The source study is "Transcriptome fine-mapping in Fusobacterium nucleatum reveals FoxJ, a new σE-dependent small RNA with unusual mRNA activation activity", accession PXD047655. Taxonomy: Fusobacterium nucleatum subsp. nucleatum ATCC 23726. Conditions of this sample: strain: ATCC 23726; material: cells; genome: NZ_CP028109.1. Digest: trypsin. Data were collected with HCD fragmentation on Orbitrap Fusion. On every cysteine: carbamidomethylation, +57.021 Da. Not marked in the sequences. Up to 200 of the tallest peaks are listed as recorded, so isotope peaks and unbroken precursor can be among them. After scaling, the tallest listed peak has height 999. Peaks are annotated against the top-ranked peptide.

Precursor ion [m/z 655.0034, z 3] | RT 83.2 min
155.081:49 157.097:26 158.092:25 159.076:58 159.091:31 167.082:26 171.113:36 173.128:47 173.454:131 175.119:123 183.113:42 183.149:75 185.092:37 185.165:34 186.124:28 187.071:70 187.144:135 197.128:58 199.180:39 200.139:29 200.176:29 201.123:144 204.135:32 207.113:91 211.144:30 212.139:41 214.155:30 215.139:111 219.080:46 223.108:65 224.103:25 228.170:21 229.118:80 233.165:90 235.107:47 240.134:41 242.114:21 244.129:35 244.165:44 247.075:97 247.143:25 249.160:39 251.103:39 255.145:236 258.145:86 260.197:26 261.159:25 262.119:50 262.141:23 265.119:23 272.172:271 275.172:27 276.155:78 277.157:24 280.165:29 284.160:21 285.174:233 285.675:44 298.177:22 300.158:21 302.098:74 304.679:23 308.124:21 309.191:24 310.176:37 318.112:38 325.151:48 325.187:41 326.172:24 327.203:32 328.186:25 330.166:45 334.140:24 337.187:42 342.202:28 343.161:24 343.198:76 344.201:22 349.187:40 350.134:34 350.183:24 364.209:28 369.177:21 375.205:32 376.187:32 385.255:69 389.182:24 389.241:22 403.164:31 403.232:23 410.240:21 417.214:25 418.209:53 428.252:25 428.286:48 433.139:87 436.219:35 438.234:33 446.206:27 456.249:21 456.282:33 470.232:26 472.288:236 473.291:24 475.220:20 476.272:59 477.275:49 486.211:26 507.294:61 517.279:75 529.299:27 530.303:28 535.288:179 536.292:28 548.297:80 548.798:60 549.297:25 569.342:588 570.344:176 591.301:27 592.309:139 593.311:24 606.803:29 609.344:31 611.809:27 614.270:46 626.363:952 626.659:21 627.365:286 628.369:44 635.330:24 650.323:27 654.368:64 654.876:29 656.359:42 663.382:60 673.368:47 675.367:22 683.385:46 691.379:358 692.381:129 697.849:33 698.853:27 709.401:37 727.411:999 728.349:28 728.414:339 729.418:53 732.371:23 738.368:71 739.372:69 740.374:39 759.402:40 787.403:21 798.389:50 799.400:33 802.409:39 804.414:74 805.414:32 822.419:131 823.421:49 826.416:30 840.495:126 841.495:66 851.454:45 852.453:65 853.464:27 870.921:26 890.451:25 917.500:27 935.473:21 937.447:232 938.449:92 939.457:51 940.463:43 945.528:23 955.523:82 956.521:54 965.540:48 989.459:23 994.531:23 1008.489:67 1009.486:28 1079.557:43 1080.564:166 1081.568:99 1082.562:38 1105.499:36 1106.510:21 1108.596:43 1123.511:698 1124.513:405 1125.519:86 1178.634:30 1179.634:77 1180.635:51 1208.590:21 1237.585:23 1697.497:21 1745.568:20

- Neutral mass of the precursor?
  1961.988 Da, which is the difference m/z − 1.00728 multiplied by 3.

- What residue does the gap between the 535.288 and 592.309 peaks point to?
  Gap: 57.021 | Match: glycine (G) | Residue mass: 57.021

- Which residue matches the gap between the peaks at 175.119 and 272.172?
  It works out to 97.053, which fits proline (P) (residue mass 97.053).

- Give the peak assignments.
  - GP internal, 155.081
- VG internal, 157.097
- y1-NH3, 158.092
- TG internal, 159.076
- PS-H2O internal, 167.082
- SI-CO internal, 173.128
- y1, 175.119
- SI-H2O internal, 183.113
- IP-CO internal, 183.149
- PS internal, 185.092
- b2, 186.124
- DA internal, 187.071
- IT-CO internal, 187.144
- IT-H2O internal, 197.128
- SI internal, 201.123
- IP internal, 211.144
- IT internal, 215.139
- MD-CO internal, 219.080
- YS-CO internal, 223.108
- GPS-H2O internal, 224.103
- DI internal, 229.118
- GPS internal, 242.114
- SVG internal, 244.129
- MD internal, 247.075
- YS internal, 251.103
- y2-NH3, 255.145
- y2, 272.172
- PSI-H2O internal, 280.165
- y5^2+, 285.174
- y5^2+ isotope, 285.675
- PSI internal, 298.177
- ADI internal, 300.158
- DAD internal, 302.098
- y6-H2O^2+, 304.679
- GYS internal, 308.124
- MDA internal, 318.112
- DIT internal, 330.166
- b7-H2O^2+, 337.187
- TGPS internal, 343.161
- b3, 349.187
- y7^2+, 364.209
- y3, 385.255
- GVMD internal, 403.164
- b4-H2O, 418.209
- MDAD internal, 433.139
- b4, 436.219
- y4, 472.288
- y4 isotope, 473.291
- a5, 507.294
- b5-H2O, 517.279
- b5, 535.288
- b5 isotope, 536.292
- y5, 569.342
- y5 isotope, 570.344
- b6, 592.309
- b6 isotope, 593.311
- y6, 626.363
- y6 isotope, 627.365
- y6 2nd isotope, 628.369
- a7, 663.382
- b7-H2O, 673.368
- b7, 691.379
- b7 isotope, 692.381
- y7-H2O, 709.401
- y7, 727.411
- y7 isotope, 728.414
- y7 2nd isotope, 729.418
- b8-H2O, 804.414
- b8-H2O isotope, 805.414
- b8, 822.419
- b8 isotope, 823.421
- y8, 840.495
- y8 isotope, 841.495
- b9, 937.447
- b9 isotope, 938.449
- b9 2nd isotope, 939.457
- b9 3rd isotope, 940.463
- y9, 955.523
- y9 isotope, 956.521
- b10, 1008.489
- b10 isotope, 1009.486
- b11-H2O, 1105.499
- b11-H2O isotope, 1106.510
- b11, 1123.511
- b11 isotope, 1124.513
- b11 2nd isotope, 1125.519

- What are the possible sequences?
  KGYSVGVMDADITGPSIPR
P(correct): 0.99
Looks chimeric with: KVDIIFDSIEK, charge 2, m/z 653.87; its peaks: b2 228.170, y2 276.155, b3 343.198, y3 389.241, b4 456.282, y4 476.272, y5 591.301, y6 738.368, y7 851.454, y9 1079.557, y10 1178.634